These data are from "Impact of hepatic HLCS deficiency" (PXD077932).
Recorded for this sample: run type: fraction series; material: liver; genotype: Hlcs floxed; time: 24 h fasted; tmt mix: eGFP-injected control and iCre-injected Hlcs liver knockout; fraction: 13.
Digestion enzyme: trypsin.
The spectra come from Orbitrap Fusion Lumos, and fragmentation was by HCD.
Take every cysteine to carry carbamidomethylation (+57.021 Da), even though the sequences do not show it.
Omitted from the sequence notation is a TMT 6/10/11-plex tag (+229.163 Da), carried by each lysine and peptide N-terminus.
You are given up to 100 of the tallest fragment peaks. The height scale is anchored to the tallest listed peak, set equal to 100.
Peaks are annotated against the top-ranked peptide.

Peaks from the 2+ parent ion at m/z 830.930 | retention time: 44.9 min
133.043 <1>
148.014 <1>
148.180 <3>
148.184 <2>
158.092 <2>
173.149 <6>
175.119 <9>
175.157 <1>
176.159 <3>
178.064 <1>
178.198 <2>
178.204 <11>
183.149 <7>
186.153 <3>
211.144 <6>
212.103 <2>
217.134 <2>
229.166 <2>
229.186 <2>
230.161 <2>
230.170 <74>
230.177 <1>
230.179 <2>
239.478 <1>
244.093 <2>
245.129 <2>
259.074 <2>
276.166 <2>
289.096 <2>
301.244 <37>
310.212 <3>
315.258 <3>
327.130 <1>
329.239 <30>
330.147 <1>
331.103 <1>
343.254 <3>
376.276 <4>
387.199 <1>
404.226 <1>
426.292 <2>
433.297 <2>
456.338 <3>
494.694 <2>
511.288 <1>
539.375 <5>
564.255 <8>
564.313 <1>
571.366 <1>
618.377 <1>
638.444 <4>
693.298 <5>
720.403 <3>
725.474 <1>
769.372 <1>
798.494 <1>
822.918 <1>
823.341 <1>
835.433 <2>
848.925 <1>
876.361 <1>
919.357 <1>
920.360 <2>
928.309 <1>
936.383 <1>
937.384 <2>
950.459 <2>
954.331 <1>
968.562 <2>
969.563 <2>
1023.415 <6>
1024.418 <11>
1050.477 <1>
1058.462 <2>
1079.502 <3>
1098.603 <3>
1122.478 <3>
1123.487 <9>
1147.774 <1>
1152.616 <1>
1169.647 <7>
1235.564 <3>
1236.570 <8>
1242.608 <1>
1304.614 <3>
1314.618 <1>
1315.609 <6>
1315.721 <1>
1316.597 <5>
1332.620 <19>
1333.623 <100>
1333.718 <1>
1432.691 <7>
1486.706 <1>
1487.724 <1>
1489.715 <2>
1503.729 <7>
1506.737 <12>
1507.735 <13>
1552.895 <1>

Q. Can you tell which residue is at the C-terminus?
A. That is arginine (R).

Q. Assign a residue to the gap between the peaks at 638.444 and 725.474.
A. The match is serine (S): gap 87.030, residue mass 87.032.

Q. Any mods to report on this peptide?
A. No modifications to list.

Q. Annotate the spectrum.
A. 175.119 [y1], 276.166 [y2], 404.226 [y3], 564.255 [y4], 693.298 [y5], 936.383 [y7], 1023.415 [y8], 1122.478 [y9], 1235.564 [y10], 1332.620 [y11], 329.239 [b1], 426.292 [b2], 539.375 [b3], 638.444 [b4], 725.474 [b5], 968.562 [b7], 158.092 [y1-NH3], 387.199 [y3-NH3], 919.357 [y7-NH3], 1314.618 [y11-H2O], 301.244 [a1], 310.212 [int. PLV], 511.288 [int. PLVSN], 133.043 [imm. C(cam)], 230.170 [whole tag], 969.563 [b7 M+1]

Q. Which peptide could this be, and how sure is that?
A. VPLVSNEECQTR
Confidence: 99%

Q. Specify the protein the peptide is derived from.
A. Coagulation factor XI (F11, Q91Y47), residues 536 to 547.